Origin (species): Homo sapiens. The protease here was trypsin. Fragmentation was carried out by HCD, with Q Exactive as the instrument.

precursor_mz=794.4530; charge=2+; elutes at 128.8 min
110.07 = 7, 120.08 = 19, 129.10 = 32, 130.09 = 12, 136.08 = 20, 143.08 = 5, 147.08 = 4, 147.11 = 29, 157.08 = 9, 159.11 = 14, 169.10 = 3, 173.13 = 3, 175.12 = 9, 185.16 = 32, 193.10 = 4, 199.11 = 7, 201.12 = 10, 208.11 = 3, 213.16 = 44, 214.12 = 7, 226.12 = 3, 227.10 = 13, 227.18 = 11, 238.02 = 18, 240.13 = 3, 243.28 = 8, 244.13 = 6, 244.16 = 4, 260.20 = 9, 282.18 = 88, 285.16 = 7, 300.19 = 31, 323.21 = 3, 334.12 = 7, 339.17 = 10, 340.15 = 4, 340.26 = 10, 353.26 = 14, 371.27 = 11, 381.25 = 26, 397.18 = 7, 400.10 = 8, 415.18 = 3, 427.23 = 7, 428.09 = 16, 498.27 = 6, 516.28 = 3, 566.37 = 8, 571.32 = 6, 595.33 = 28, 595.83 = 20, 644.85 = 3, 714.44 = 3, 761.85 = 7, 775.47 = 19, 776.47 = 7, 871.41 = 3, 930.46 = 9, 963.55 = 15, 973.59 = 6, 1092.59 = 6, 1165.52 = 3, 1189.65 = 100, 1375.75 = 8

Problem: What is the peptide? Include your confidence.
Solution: VLSVPESTPFTAVLK, 0.99

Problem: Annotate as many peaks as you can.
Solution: 147.11 y_1, 260.20 y_2, 775.47 y_7, 963.55 y_9, 1092.59 y_10, 1189.65 y_11, 595.33 y_11^2, 1375.75 y_13, 213.16 b_2, 300.19 b_3, 129.10 y_1-H2O, 130.09 y_1-NH3, 282.18 b_3-H2O, 381.25 b_4-H2O, 185.16 a_2, 173.13 int. LS-CO, 199.11 int. TP, 201.12 int. LS, 227.10 int. PE, 415.18 int. PEST, 516.28 int. PFTAV, 120.08 imm F

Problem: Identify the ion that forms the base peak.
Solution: That's y_11 at m/z 1189.65, in other words the last 11 residues (PESTPFTAVLK), charge 1+.

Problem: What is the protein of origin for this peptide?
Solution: Ubiquitin-fold modifier 1 (UFM1, P61960), residues 20 to 34.

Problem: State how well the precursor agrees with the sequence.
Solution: The expected m/z is 794.4533, making the error -0.3 ppm.

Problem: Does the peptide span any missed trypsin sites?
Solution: None were missed.